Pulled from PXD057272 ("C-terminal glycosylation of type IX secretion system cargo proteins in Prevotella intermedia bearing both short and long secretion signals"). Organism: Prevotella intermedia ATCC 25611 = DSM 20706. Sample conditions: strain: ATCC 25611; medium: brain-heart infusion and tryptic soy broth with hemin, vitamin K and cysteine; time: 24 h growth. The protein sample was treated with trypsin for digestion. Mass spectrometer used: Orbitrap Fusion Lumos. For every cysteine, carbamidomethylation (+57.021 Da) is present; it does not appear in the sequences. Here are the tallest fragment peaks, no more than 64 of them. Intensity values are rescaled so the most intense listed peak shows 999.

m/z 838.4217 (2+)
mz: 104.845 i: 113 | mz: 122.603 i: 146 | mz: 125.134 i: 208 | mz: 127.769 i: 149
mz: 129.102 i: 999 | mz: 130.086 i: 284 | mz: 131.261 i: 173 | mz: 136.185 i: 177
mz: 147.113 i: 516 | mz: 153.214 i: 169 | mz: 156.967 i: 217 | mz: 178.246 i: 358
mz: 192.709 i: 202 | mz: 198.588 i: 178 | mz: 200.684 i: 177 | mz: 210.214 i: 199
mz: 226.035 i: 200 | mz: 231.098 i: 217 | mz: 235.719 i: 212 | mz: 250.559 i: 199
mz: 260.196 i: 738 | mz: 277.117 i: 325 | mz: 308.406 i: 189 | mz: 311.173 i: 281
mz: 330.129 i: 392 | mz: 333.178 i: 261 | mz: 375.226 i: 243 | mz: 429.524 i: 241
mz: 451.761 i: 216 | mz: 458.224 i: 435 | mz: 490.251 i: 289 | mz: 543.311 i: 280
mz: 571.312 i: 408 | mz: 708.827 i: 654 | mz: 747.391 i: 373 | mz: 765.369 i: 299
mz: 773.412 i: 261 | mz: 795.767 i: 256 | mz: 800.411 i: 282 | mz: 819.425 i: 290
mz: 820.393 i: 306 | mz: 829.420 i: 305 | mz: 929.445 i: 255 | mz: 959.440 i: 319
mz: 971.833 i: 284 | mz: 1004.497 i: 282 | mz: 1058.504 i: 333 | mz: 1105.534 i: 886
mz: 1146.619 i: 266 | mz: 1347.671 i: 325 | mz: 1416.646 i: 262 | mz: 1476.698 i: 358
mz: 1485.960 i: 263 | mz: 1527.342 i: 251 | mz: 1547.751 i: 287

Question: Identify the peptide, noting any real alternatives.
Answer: {"KAEEITQEEKDDLK": "high, 99%"}

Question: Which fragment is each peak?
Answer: 147.113: y1, 260.196: y2, 375.226: y3, 490.251: y4, 747.391: y6, 1004.497: y8, 1105.534: y9, 1347.671: y11, 1476.698: y12, 1547.751: y13, 458.224: b4, 571.312: b5, 800.411: b7, 929.445: b8, 1058.504: b9, 1416.646: b12, 708.827: b12^2+, 765.369: b13^2+, 129.102: y1-H2O, 130.086: y1-NH3, 311.173: b3-H2O, 543.311: a5, 829.420: parent-H2O^2+, 330.129: internal-AEE

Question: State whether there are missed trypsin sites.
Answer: Count: 2. Location: after K1 and K10.

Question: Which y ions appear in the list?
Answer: y1, y2, y3, y4, y6, y8, y9, y11, y12 and y13.